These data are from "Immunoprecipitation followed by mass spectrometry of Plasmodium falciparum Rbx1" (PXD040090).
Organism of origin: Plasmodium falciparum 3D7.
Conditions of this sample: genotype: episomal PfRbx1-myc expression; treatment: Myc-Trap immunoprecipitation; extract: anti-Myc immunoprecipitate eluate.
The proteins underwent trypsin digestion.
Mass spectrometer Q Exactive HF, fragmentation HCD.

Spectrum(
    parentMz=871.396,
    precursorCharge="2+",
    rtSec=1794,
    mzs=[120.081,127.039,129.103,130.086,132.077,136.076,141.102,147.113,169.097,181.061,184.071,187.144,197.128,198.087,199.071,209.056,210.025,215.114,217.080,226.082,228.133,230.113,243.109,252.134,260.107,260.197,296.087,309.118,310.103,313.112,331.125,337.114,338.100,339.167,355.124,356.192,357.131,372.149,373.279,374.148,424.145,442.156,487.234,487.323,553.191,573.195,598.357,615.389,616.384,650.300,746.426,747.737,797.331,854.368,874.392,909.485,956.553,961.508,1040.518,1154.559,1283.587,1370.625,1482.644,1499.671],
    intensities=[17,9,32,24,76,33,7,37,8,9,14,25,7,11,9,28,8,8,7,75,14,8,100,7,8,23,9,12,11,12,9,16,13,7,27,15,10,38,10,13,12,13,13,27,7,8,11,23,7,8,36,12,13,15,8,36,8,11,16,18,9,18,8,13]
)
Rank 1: NQESENMYMQNLLK [99%]
Theoretical neutral mass: 1740.7811 Da
Backbone bonds with an ion: 12 of 13
Protein: Secreted ookinete protein, putative (PF3D7_0108700, Q8I255)
Protein positions: 560-573
Order not shown by the fragments: N1-Q2
Explained peaks:
147.113,y1 +K
260.197,y2 +L
373.279,y3 +L
487.323,y4 +N
615.389,y5 +Q
746.426,y6 +M
909.485,y7 +Y
1040.518,y8 +M
1154.559,y9 +N
1283.587,y10 +E
1370.625,y11 +S
1499.671,y12 +E
243.109,b2 +NQ
372.149,b3 +E
129.103,y1-18
130.086,y1-17
598.357,y5-17
1482.644,y12-17
226.082,b2-17
355.124,b3-17
442.156,b4-17
215.114,a2
199.071,int ES-18
217.080,int ES
228.133,int NL
260.107,int MQ
313.112,int SEN-18
331.125,int SEN
356.192,int QNL
374.148,int MQN
487.234,int MQNL
136.076,immonium Y